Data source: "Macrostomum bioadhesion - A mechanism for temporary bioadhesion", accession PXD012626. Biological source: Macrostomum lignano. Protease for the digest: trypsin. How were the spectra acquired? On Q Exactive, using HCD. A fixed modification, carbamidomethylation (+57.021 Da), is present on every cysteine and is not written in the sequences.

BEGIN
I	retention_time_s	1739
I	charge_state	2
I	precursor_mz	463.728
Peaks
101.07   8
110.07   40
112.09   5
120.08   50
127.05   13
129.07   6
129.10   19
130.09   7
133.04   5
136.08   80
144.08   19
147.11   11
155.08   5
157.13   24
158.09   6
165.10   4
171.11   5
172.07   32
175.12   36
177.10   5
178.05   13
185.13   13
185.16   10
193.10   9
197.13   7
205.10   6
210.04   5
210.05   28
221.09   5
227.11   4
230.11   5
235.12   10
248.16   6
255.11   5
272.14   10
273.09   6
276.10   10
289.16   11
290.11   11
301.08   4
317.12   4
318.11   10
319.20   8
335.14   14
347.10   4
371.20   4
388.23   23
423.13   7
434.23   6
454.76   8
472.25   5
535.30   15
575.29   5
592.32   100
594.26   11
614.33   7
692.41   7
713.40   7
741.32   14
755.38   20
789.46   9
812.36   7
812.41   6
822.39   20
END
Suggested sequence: NGYGFVNR (99%)
Modified residues: none | Share of listed intensity explained: 54% | Bond coverage: 7 of 7 | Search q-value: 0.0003 | Residues the ladder does not order: none
Fragment matches: 175.12: y1, 289.16: y2, 388.23: y3, 535.30: y4, 592.32: y5, 755.38: y6, 812.41: y7, 172.07: b2, 335.14: b3, 158.09: y1-NH3, 272.14: y2-NH3, 371.20: y3-NH3, 575.29: y5-NH3, 317.12: b3-H2O, 318.11: b3-NH3, 144.08: a2, 177.10: GF-CO internal, 193.10: GY-CO internal, 205.10: GF internal, 221.09: GY internal, 112.09: immonium R-NH3, 120.08: immonium F, 136.08: immonium Y